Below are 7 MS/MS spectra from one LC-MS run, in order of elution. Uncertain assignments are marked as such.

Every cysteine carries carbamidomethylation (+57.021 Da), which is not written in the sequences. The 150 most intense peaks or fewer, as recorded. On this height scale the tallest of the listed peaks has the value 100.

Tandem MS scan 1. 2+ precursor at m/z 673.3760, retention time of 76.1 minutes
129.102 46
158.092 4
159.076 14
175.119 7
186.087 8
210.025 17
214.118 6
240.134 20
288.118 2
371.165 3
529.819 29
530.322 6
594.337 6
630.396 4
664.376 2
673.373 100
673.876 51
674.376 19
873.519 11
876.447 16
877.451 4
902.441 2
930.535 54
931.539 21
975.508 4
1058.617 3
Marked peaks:
158.092  y1-NH3
159.076  b2
175.119  y1
288.118  b3
529.819  y11^2+
530.322  y11^2+ isotope
594.337  y12^2+
630.396  y6
664.376  prec-H2O^2+
673.373  prec^2+
673.876  prec^2+ isotope
674.376  prec^2+ 2nd isotope
873.519  y9
930.535  y10
931.539  y10 isotope
Match: SAEKGGSVSLLAAR
Reliability: fairly confident
Competing matches: none in contention
Monoisotopic mass: 1344.7361 Da
Error: +1.0 ppm
Observed mass: 1344.737 Da
Stretches of unproven order: S1-A2, G6-V8, S9-A13

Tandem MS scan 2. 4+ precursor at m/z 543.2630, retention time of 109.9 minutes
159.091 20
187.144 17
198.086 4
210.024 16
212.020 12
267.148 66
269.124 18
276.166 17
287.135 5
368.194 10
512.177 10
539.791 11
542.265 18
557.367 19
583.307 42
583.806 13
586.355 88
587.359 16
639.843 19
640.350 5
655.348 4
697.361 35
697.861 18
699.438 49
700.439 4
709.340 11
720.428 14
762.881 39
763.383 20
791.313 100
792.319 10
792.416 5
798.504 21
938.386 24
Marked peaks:
159.091  immonium W
276.166  y2
539.791  y9^2+
583.307  y10^2+
583.806  y10^2+ isotope
639.843  y11^2+
640.350  y11^2+ isotope
655.348  y5
697.361  y12^2+
697.861  y12^2+ isotope
762.881  y13^2+
763.383  y13^2+ isotope
792.416  y6
Match: WGSDTVMDLSTGKHIHETR
Reliability: fairly confident
Competing matches: none in contention
Monoisotopic mass: 2169.0273 Da
Error: -2.0 ppm
Observed mass: 2169.023 Da
Stretches of unproven order: W1-V6, T11-K13, I15-E17, T18-R19

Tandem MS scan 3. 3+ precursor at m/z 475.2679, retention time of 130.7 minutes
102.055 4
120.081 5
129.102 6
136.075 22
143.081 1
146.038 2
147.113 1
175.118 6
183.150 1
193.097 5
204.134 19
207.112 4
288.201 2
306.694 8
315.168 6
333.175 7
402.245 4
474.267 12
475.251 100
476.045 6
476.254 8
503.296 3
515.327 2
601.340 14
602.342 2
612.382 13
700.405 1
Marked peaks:
102.055  immonium E
175.118  y1
306.694  y5^2+
315.168  a3
402.245  y3
515.327  y4
612.382  y5
Match: VNELGVAEPLVQR
Reliability: tentative
Competing matches: VNELGVAEPIVQR - tentative
Mass alone cannot separate the I and L versions.
Observed mass: 1422.782 Da

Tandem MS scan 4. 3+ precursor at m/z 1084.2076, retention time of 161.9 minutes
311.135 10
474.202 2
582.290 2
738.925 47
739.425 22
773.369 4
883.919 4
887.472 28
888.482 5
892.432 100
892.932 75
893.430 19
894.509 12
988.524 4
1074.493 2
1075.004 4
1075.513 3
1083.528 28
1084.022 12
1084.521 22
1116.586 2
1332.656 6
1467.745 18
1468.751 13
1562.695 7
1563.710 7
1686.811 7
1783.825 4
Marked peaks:
311.135  b2
582.290  b5
883.919  y16-NH3^2+
887.472  y8
888.482  y8 isotope
892.432  y16^2+
892.932  y16^2+ isotope
893.430  y16^2+ 2nd isotope
894.509  b8
988.524  y9
1116.586  y10
1332.656  y12
1467.745  b13
1468.751  b13 isotope
1686.811  y15
Match: FYTAVLKAPESPYPPEQSEQTPATQFAPR
Reliability: fairly confident
Competing matches: none in contention
Monoisotopic mass: 3249.5982 Da
Error: +0.8 ppm
Observed mass: 3249.601 Da
Stretches of unproven order: F1-Y2, T3-V5, L6-A8, P9-Y13, P15-Q17, S18-E19, P22-R29

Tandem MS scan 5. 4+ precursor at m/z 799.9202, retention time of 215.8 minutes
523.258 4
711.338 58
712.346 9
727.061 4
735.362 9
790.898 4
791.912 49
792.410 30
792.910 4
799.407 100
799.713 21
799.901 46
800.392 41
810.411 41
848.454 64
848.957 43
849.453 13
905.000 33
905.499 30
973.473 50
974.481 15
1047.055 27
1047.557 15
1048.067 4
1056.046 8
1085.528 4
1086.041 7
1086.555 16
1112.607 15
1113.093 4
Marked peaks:
523.258  y4
711.338  y6
712.346  y6 isotope
735.362  b14^2+
791.912  b15^2+
792.410  b15^2+ isotope
792.910  b15^2+ 2nd isotope
810.411  y7
848.454  b16^2+
848.957  b16^2+ isotope
849.453  b16^2+ 2nd isotope
905.000  b17^2+
905.499  b17^2+ isotope
973.473  y8
974.481  y8 isotope
1047.055  b21-H2O^2+
1047.557  b21-H2O^2+ isotope
1048.067  b21-H2O^2+ 2nd isotope
1056.046  b21^2+
1086.555  y9
1112.607  b22^2+
Match: GRSELDRVVDIDGGLLLSGGTLYVSTYQGR
Reliability: fairly confident
Competing matches: none in contention
Monoisotopic mass: 3195.6524 Da
Error: -0.2 ppm
Observed mass: 3195.652 Da
Stretches of unproven order: G1-G14, S18-T21, S25-T26, Y27-R30

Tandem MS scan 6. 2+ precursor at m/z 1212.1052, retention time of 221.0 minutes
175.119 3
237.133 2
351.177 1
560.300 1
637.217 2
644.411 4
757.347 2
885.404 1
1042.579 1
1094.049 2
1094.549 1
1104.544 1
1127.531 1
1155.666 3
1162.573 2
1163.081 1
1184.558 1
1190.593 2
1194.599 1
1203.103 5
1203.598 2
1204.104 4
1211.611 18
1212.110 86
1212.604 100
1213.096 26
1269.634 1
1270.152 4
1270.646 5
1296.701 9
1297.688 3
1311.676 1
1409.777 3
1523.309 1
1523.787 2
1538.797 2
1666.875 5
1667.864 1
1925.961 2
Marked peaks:
175.119  y1
237.133  b2
351.177  b3
644.411  y5
757.347  b6
885.404  b7
1094.049  y18^2+
1094.549  y18^2+ isotope
1127.531  b9
1162.573  y19^2+
1163.081  y19^2+ isotope
1184.558  b10
1203.103  prec-H2O^2+
1203.598  prec-H2O^2+ isotope
1204.104  prec-H2O^2+ 2nd isotope
1212.110  prec^2+
1212.604  prec^2+ isotope
1213.096  prec^2+ 2nd isotope
1296.701  y11
1409.777  y12
1538.797  y13
1666.875  y14
1667.864  y14 isotope
1925.961  y16
Match: VHNFCVQELGGFYLDIIKDR
Reliability: fairly confident
Competing matches: none in contention
Monoisotopic mass: 2422.2104 Da
Error: -6.0 ppm
Observed mass: 2422.196 Da
Stretches of unproven order: C5-V6, G11-D15, I16-D19

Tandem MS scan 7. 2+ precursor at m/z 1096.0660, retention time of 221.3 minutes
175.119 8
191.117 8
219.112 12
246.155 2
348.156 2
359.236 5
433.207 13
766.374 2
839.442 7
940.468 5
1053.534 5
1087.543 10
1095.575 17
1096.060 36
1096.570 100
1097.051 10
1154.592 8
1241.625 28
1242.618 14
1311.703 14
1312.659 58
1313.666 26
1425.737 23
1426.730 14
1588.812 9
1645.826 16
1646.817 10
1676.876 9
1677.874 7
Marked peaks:
175.119  y1
246.155  y2
359.236  y3
433.207  b4
766.374  b7
940.468  y8
1053.534  y9
1087.543  prec-NH3^2+
1096.060  prec^2+
1154.592  y10
1241.625  y11
1242.618  y11 isotope
1312.659  y12
1313.666  y12 isotope
1425.737  y13
1426.730  y13 isotope
1588.812  y14
1645.826  y15
1646.817  y15 isotope
Match: LGFDLGYIASTLNNHTDIAR
Reliability: fairly confident
Competing matches: none in contention
Monoisotopic mass: 2190.1069 Da
Error: +4.8 ppm
Observed mass: 2190.117 Da
Stretches of unproven order: L1-D4, N13-D17

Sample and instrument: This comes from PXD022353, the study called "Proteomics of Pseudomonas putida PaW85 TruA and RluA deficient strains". Taxon: Pseudomonas putida KT2440. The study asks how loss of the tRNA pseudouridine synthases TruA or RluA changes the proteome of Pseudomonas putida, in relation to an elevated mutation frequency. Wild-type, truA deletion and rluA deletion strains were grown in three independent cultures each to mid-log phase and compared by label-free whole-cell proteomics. Recorded for this sample: strain: PaW85 (KT2440 isogenic); material: whole cells; genotype: wild type; medium: M9 glucose + casamino acids; time: mid-log phase. Cleavage enzyme: trypsin. Instrument used: LTQ Orbitrap XL.